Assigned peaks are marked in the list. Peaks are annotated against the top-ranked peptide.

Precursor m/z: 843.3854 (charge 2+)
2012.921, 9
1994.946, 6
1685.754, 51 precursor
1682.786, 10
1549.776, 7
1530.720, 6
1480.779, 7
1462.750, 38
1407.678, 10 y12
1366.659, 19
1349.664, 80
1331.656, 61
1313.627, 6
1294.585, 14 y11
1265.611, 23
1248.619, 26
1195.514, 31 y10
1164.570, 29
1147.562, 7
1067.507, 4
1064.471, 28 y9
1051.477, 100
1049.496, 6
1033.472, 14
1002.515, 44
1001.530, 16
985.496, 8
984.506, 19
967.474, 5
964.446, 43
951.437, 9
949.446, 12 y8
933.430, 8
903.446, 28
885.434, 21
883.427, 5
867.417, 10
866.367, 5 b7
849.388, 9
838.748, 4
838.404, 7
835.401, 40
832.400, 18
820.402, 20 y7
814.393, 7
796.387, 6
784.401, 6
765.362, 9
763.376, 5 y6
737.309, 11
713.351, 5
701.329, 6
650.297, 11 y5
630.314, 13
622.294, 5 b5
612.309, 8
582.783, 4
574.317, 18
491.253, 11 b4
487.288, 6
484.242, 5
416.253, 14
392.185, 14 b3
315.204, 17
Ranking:
1. YDIVMDEGLDQTMR	confident
Measured neutral mass: 1684.756 Da

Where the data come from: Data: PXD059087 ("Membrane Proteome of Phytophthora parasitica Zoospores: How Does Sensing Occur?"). The sample originates from Phytophthora nicotianae. Sample conditions: material: zoospore flagella membrane fraction; time: zoospore stage; medium: V8 liquid medium, then 2% water agar for 7 days, zoospores released in water; extract: membrane-enriched (Mem-PER), SDS-PAGE gel band in-gel tryptic digest. Cleaved with trypsin. Instrument | timsTOF Pro.